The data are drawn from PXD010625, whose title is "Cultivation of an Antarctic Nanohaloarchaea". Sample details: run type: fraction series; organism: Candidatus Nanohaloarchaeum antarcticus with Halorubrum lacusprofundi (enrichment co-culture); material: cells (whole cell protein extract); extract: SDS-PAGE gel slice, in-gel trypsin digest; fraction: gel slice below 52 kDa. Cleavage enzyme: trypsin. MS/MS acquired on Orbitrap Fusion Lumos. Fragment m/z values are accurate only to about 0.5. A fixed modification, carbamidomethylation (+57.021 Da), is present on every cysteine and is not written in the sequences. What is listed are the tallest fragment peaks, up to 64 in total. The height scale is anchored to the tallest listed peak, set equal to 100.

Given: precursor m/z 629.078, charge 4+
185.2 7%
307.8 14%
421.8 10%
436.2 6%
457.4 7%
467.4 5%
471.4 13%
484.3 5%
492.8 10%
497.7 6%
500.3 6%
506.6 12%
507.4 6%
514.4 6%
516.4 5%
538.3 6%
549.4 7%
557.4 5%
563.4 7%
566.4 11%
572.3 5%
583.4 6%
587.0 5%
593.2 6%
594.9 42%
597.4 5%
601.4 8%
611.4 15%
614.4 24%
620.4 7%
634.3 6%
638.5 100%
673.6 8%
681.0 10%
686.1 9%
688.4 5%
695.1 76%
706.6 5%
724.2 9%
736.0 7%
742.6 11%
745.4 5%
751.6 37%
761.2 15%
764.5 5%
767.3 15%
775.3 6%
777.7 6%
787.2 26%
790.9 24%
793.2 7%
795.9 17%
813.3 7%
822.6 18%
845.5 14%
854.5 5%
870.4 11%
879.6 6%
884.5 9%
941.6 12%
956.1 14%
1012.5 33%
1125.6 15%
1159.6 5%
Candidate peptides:
  GACDAKGPLAALLSGFLAADPERGR (secure, 99%)
PTMs: only the fixed ones; Share of listed intensity explained: 62%; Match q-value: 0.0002
Assigned peaks: 638.5 y12^2, 695.1 y13^2, 594.9 y11^2, 751.6 y14^2, 1012.5 b11, 787.2 y15^2, 614.4 y5, 822.6 y16^2, 795.9 y23^3, 1125.6 b12, 307.8 y5^2, 956.1 y19^2, 471.4 b10^2, 941.6 b10, 566.4 y10^2, 742.6 y14-18^2 or y22^3, 870.4 b9, 492.8 y9^2, 686.1 y13-18^2, 563.4 b12^2, 500.3 y4-17, 854.5 y8-17, 597.4 y5-17